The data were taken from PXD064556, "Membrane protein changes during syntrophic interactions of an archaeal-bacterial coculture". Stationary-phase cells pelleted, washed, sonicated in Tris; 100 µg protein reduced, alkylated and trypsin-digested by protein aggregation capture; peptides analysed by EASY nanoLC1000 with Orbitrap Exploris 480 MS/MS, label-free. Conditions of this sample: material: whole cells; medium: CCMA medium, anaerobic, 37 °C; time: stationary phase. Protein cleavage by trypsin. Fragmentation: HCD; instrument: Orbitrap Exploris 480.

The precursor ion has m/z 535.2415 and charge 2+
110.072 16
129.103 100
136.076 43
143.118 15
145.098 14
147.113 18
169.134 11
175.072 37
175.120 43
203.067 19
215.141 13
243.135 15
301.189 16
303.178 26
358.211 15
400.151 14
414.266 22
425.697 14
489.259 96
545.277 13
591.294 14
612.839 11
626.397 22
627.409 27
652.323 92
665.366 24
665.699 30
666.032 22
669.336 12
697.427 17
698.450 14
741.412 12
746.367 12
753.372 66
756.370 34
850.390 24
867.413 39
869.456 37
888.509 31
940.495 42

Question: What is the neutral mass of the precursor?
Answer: It is 1068.468 Da, since (m/z − 1.00728) × 2 gives that value.

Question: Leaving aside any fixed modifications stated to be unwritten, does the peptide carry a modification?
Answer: No, none to report.

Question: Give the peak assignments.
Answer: 489.259 y3; 652.323 y4; 753.372 y5; 136.076 Imm-Y; 175.120 y1; 867.413 y6; 175.072 a2; 303.178 y2; 850.390 y6-NH3; 203.067 b2; 400.151 b4-H2O; 425.697 y6-NH3 2+

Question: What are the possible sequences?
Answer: DSNTYWQR
Match confidence: 0.99
Probable second peptide in the scan: KALSSFYPR/2 at m/z 534.80, with 669.336 y5; 756.370 y6; 869.456 y7; 940.495 y8